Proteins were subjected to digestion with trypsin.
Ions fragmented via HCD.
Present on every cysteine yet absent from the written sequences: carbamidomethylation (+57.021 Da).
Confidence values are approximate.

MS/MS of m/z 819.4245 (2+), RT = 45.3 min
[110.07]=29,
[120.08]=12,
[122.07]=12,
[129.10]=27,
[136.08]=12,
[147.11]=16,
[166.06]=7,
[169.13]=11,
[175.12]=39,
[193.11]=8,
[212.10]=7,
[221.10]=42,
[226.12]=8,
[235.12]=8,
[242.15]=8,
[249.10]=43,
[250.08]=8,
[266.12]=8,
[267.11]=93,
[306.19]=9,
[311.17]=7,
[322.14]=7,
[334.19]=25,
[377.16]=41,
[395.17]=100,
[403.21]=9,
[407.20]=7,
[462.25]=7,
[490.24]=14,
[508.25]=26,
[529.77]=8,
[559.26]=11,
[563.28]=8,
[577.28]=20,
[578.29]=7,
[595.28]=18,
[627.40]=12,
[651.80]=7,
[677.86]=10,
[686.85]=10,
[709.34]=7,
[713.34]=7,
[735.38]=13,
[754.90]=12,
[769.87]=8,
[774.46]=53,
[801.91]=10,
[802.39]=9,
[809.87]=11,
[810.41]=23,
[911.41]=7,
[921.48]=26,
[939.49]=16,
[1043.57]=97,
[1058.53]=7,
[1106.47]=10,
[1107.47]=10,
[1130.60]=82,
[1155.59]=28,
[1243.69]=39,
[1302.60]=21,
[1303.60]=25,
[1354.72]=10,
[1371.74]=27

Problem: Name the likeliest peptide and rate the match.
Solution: EHQISPGDFPNLKR
Probability: 0.99

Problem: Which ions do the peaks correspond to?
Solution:
- 110.07: imm(H)
- 120.08: imm(F)
- 175.12: y1
- 212.10: int PN
- 242.15: int QI
- 249.10: b2-18
- 266.12: int HQ
- 267.11: b2
- 377.16: b3-18
- 395.17: b3
- 490.24: b4-18
- 508.25: b4
- 577.28: b5-18
- 595.28: b5
- 627.40: y5
- 677.86: y12-17^2
- 754.90: y13^2
- 774.46: y6
- 1043.57: y9
- 1130.60: y10
- 1243.69: y11
- 1354.72: y12-17
- 1371.74: y12

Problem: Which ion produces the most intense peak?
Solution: The ion at m/z 395.17 is b3, corresponding to the first 3 residues (EHQ), charge 1+.

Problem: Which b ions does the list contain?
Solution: b2, b3, b4 and b5.

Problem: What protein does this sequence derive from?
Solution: EH domain-containing protein 3 (EHD3, Q9NZN3), residues 345 to 358.

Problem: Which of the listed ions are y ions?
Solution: y1, y5, y6, y9, y10, y11, y12 and y13.